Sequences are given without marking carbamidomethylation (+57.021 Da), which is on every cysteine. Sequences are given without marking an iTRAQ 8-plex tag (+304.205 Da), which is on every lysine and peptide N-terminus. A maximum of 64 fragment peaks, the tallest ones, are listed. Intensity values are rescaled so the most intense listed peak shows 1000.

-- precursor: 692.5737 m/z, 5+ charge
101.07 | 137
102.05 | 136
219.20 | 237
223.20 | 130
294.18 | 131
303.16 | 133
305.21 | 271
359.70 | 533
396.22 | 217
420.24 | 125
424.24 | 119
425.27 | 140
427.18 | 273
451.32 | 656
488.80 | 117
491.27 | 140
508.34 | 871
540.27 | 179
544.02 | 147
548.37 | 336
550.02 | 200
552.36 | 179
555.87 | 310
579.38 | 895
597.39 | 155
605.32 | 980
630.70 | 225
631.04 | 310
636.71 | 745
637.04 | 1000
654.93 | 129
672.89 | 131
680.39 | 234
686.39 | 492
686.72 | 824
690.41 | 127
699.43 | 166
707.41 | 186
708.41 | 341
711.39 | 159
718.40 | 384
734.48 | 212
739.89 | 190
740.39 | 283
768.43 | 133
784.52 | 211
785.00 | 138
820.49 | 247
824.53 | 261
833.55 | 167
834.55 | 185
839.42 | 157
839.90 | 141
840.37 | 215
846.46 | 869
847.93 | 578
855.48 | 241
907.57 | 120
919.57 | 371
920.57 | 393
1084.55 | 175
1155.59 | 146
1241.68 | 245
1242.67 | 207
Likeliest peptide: DANLQPIGQPTLLVPAEELANDFEAGK (0.99)
Mods: only the fixed ones
Formula: C140[13C]14H248N38[15N]2O49
Calculated monoisotopic mass: 3457.8554 Da
Mass error: -6.7 ppm
Intensity explained: 43%
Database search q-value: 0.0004
Protein's organism: Phaeodactylum tricornutum
Order not fixed by the main ion series: P6-Q9, P10-V14, P15-L19, N21-D22
Ion assignments:
y1 451.32
y2 508.34
y3 579.38
y4 708.41
y5 855.48
y7 1084.55
y8 1155.59
y13²⁺ 847.93
b1 420.24
b2 491.27
b3 605.32
b4 718.40
b5 846.46
b9 1241.68
y4-H2O 690.41
y13-NH3²⁺ 839.42
int. QPIG 396.22
int. PTLL 425.27
int. PAEE 427.18
int. PAEEL 540.27
immonium Q 101.07
immonium E 102.05
intact tag 305.21

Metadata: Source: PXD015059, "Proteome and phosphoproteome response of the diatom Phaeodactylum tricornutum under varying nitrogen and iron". This one is from Phaeodactylum tricornutum. Sample details: material: cells. Digestion: trypsin. The instrument used was LTQ Orbitrap Velos.